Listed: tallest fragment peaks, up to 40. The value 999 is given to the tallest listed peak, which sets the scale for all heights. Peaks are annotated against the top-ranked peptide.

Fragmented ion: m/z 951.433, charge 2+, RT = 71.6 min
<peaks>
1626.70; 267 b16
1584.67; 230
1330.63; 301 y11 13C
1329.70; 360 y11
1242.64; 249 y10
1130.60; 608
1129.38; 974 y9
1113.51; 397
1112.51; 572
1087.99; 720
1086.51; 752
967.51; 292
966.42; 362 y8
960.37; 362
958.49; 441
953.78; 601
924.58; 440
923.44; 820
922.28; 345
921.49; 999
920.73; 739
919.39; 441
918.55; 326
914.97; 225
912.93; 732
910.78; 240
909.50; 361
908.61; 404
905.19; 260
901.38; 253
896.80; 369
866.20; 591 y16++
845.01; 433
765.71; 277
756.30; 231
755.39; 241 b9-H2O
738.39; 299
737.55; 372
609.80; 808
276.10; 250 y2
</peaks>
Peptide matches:
- GNGTGGESIYGEK(carb)FADEK 0.25
- none of these 0.75

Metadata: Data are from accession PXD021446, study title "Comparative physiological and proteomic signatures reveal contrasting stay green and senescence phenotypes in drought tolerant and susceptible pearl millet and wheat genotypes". Species in the dataset: Triticum aestivum and [Pennisetum] glaucum subsp. monodii. Sample conditions: extract: total protein, SDS-PAGE pre-fractionated, in-gel tryptic digest. The peptides come from proteins digested with trypsin. Acquisition details: instrument LTQ Orbitrap Elite, fragmentation CID. Fragment masses are of low resolution, good to about 0.5 m/z.